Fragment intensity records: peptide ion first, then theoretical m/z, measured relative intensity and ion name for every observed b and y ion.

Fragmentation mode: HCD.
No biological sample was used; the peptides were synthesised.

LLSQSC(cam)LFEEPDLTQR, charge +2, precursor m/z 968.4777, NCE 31
175.119=2937 y1
227.175=3330 b2
404.225=2117 y3
517.309=2874 y4
729.389=10000 y6
858.432=5654 y7
987.474=6426 y8
1134.543=9839 y9
1247.627=4150 y10
1407.657=3406 y11
1494.689=5059 y12

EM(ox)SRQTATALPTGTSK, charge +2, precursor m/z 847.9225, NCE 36
147.113=1473 y1
234.145=2957 y2
335.193=1437 y3
392.214=2600 y4
461.208=199 b8++
493.262=1213 y5
496.727=222 b9++
590.314=10000 y6
666.367=230 y13++
703.398=952 y7
875.483=271 y9
921.409=261 b8
992.447=2047 b9
1105.531=4043 b10

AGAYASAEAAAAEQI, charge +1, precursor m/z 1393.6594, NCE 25
260.160=558 y2
363.166=463 b4
434.203=1057 b5
521.235=1004 b6
592.273=930 b7
602.314=580 y6
673.352=1006 y7
721.315=3848 b8
792.352=7690 b9
802.394=1047 y8
863.389=10000 b10
934.427=9854 b11
960.463=459 y10
1005.464=4907 b12
1134.506=4302 b13
1262.565=1625 b14

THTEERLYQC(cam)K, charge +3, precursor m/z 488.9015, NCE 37
147.113=2335 y1
239.114=10000 b2
307.143=4570 y2
340.162=492 b3
377.678=460 b6++
434.220=1028 b7++
434.229=1028 y6++
435.202=688 y3
469.204=217 b4
498.750=2186 y7++
515.751=790 b8++
563.271=1356 y8++
579.781=437 b9++
598.265=1089 y4
613.795=6455 y9++
659.796=131 b10++
682.325=311 y10++
711.349=553 y5
754.348=126 b6
867.432=405 b7
867.451=405 y6
996.493=590 y7
1030.495=255 b8
1125.536=293 y8
1158.554=106 b9
1226.583=232 y9

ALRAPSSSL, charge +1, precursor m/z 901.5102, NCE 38
132.102=180 y1
185.128=3511 b2
219.134=1045 y2
306.166=640 y3
341.230=10000 b3
393.198=302 y4
412.267=2566 b4
490.251=5747 y5
561.288=1598 y6
596.352=314 b6
683.383=668 b7
717.389=852 y7
770.416=1572 b8
830.473=233 y8

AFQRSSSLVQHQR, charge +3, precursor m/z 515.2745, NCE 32
175.119=2786 y1
220.622=575 y3++
303.178=2739 y2
334.185=1536 y5++
390.727=443 y6++
440.236=6372 y3
568.295=10000 y4
663.355=1976 y11++
667.363=3914 y5
677.337=442 b6
736.889=1709 y12++
764.369=5122 b7
877.453=7295 b8
976.521=1824 b9
1104.580=542 b10

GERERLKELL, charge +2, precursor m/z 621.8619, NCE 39
132.102=6895 y1
187.071=2446 b2
245.186=2610 y2
314.662=4412 b5++
343.172=2830 b3
435.251=3640 b7++
499.773=10000 b8++
528.830=7241 y8++
741.400=4519 b6

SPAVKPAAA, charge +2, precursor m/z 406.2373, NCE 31
161.092=1344 y2
185.092=4265 b2
256.129=3123 b3
329.182=10000 y4
355.198=699 b4
362.721=8062 y8++
457.277=3708 y5
556.345=3076 y6
627.382=5435 y7
722.420=497 b8
724.435=418 y8

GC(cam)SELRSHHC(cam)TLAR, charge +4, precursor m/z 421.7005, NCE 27
175.119=191 y1
218.059=518 b2
246.156=145 y2
310.663=143 y5++
359.240=193 y3
379.192=1823 y6++
417.556=989 y10+++
460.288=597 y4
460.570=462 y11+++
489.581=10000 y12+++
491.238=68 y8++
542.924=484 y13+++
620.318=1329 y5
625.830=347 y10++
757.377=148 y6

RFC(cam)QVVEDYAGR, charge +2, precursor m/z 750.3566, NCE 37
175.119=3096 y1
232.140=663 y2
303.178=657 y3
304.177=287 b2
395.705=259 b6++
460.226=86 b7++
464.207=493 b3
466.241=10000 y4
517.740=51 b8++
581.268=1523 y5
592.266=908 b4
599.271=40 b9++
691.334=1453 b5
710.310=730 y6
790.403=1080 b6
809.379=1221 y7
908.447=867 y8
919.445=1167 b7
1034.472=6201 b8
1036.506=479 y9
1196.536=943 y10
1197.536=901 b9
1268.573=294 b10
1325.594=467 b11
1343.605=1192 y11

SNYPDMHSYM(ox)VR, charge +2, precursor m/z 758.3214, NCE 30
175.119=625 y1
202.082=6875 b2
365.146=1538 b3
404.692=573 y6++
470.212=608 y7++
576.252=10000 y9++
657.784=3472 y10++
671.318=2527 y5
808.377=2449 y6
939.418=1493 y7
1054.444=783 y8
1151.497=4382 y9

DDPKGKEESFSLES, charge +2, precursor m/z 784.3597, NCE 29
106.050=291 y1
231.061=1329 b2
235.092=1223 y2
328.114=358 b3
348.177=675 y3
435.209=472 y4
456.209=200 b4
493.725=151 b9++
513.230=227 b5
528.248=254 y9++
567.259=490 b10++
582.277=187 y5
610.775=1083 b11++
620.806=208 y11++
641.325=323 b6
667.317=1470 b12++
669.333=10000 y12++
726.846=336 y13++
731.838=2371 b13++
770.368=386 b7
899.411=702 b8
986.443=430 b9
1055.489=199 y9
1112.511=944 y10
1133.511=768 b10
1220.543=508 b11
1240.606=164 y11
1333.627=381 b12
1337.658=127 y12